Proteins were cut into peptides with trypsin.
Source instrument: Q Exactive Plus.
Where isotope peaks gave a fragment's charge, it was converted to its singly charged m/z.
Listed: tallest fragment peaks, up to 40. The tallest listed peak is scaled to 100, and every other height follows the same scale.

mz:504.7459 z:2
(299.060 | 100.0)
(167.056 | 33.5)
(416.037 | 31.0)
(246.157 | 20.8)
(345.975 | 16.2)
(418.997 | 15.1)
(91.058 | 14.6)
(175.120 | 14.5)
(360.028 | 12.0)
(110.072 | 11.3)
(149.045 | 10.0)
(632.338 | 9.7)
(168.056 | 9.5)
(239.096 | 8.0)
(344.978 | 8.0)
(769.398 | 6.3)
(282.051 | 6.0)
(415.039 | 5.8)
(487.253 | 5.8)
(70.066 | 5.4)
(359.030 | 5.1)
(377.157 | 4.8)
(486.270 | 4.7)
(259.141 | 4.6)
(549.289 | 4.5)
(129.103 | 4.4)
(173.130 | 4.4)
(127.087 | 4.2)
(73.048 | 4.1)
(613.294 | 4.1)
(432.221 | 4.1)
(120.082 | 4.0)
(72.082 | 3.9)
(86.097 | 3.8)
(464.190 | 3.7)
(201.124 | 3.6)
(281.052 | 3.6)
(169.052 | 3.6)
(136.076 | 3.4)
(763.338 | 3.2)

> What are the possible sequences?
[Gln->pyro-Glu]-QQHSIADAR
Conf.: 99%

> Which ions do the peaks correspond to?
imm(L/I) (86.10), imm(H) (110.07), y1 (175.12), y2 (246.16), b3 (377.16), y4 (432.22), b4 (464.19), y6 (632.34), b7 (763.34), y7 (769.40)

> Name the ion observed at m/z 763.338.
That peak, m/z 763.338, is b7: the first 7 residues (QQHSIAD), charge 1+.